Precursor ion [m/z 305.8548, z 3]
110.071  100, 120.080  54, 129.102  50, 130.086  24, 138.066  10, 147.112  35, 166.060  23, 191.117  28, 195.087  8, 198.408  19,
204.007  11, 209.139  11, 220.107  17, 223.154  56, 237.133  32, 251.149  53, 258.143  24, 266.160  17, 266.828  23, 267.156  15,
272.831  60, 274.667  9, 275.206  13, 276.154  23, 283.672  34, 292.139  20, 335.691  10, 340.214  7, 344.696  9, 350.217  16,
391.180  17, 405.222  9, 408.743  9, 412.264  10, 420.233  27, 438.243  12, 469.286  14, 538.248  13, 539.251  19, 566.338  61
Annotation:
mz,ion
110.071,H immonium
129.102,y1-H2O+
130.086,y1-NH3+
147.112,y1+
209.139,a2+
237.133,b2+
272.831,y7+++
275.206,y2+
283.672,y5++
292.139,int PGH
340.214,y6++
350.217,b3+
405.222,int HLPG
408.743,y7++
412.264,y3+
420.233,int PGHK
469.286,y4+
566.338,y5+
Proposed peptide: VHLPGHKK (0.99)
Mods: none; Error: -2.7 ppm; Matched intensity: 53%; Bond coverage: 7 of 7; Species: Homo sapiens; Order taken from the database: none

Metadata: Sample species: Homo sapiens. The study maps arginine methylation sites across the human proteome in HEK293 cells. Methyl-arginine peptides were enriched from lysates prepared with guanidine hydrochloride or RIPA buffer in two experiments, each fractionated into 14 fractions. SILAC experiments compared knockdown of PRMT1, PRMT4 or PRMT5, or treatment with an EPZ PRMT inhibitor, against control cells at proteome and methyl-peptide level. Sample conditions: strain: HEK293; material: cells; method: SILAC labelling; fraction: 05. The proteins underwent trypsin digestion. Ion dissociation was performed by HCD.